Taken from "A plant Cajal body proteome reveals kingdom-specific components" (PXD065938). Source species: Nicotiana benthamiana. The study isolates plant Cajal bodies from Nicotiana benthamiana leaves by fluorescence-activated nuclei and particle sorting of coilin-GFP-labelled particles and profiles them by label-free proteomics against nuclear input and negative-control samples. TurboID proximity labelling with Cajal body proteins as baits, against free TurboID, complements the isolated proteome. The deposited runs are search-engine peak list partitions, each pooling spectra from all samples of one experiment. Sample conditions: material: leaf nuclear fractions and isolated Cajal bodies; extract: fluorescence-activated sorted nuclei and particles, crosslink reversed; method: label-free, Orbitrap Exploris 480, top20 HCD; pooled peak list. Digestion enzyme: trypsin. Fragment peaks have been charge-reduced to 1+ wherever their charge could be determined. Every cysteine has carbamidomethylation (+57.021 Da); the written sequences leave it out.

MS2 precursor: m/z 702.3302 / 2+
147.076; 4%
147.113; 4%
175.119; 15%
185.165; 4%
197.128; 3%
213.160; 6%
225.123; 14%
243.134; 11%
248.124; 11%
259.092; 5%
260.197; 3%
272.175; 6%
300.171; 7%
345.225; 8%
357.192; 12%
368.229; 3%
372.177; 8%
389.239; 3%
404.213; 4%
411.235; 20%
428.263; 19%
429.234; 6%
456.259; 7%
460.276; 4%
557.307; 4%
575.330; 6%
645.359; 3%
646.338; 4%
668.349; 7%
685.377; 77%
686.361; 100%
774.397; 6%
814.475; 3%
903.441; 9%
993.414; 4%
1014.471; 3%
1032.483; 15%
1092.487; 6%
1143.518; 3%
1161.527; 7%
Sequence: [Acetyl]-SLEEEENAAELK
Posterior probability: 99%
Next best: none found
Formula: C58H94N14O26
Calculated monoisotopic mass: 1402.6464 Da
Cleavages seen: 9 of 11
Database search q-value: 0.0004
Source protein: DNA-directed RNA polymerase II subunit 4 (LOC104230419, A0A1U7WNK8)
Measured neutral mass: 1402.646 Da
Order not fixed by the main ion series: S1-L2, N7-A8
Peak annotations:
147.113,y1
225.123,b2-H2O
243.134,b2
260.197,y2
372.177,b3
389.239,y3
460.276,y4
645.359,y6
774.397,y7
903.441,y8
1014.471,y9-H2O
1032.483,y9
1143.518,y10-H2O
1161.527,y10